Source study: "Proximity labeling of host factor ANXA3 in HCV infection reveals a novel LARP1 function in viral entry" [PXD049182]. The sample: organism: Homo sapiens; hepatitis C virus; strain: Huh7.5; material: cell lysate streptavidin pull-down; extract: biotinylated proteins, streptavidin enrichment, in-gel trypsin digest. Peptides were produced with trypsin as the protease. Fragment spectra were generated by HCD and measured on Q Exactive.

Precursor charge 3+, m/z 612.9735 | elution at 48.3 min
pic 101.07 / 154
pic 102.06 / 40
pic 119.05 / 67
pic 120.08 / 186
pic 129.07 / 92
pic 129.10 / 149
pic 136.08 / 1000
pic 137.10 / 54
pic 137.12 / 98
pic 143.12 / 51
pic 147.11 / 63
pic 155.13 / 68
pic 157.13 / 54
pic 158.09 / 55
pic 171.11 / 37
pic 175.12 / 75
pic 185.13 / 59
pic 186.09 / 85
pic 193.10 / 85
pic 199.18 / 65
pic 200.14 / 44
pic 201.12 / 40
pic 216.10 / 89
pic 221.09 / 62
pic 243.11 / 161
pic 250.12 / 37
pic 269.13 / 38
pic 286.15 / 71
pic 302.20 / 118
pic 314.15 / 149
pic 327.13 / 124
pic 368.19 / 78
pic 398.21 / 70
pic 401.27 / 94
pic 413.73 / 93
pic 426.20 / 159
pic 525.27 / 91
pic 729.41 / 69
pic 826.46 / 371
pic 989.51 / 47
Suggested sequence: GANAVGYTNYPDNVVFK(+8.01) [very strong]
Molecular formula: C77[13C]6H121N19[15N]2O26 | Theoretical neutral mass: 1835.8934 Da | Bonds covered: 8 of 16 | From protein: Pyruvate carboxylase, mitochondrial (PC, P11498) | Residues: 645-661 | Observed mass: 1835.899 Da | Order taken from the database: G1-A2, V5-Y10, D12-V14
Labelled peaks:
a2	101.07
F immonium	120.08
b2	129.07
Y immonium	136.08
y1-H2O	137.12
AV-CO internal	143.12
y1	155.13
AN-CO internal	158.09
AV internal	171.11
AN internal	186.09
GY-CO internal	193.10
TN internal	216.10
GY internal	221.09
b3	243.11
a4	286.15
y2	302.20
b4	314.15
PDN internal	327.13
y3	401.27
y7^2+	413.73
PDNV internal	426.20
PDNVV internal	525.27
y6	729.41
y7	826.46